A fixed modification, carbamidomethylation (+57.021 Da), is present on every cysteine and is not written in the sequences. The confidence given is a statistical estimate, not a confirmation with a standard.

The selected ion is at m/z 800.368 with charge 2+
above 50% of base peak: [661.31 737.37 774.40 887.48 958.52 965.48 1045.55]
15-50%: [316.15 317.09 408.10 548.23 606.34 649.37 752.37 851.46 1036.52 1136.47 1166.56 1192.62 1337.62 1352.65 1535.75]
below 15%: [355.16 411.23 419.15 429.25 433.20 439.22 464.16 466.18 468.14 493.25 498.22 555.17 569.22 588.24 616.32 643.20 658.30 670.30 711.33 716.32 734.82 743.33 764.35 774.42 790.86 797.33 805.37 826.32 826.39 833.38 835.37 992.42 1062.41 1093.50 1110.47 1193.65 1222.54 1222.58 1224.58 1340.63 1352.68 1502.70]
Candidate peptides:
* SCCFSALLLDEER, probability 90%
Monoisotopic mass: 1598.7069 Da | Intensity explained: 38%
Fragment assignments: 433.20: y3, 548.23: y4, 661.31: y5, 774.40: y6, 887.48: y7, 958.52: y8, 1045.55: y9, 1192.62: y10, 1352.65: y11, 408.10: b3, 555.17: b4, 826.32: b7, 466.18: int(CFSA), 468.14: int(CCF)
Likely co-fragmented peptide: IM[Oxidation]DGEADIMINFGR/2 at m/z 799.38, with 606.34: y5, 737.37: y6, 965.48: y8, 1036.52: y9, 1337.62: y12

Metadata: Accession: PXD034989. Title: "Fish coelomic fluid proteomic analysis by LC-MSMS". Cleavage enzyme: trypsin. The data come from timsTOF Pro.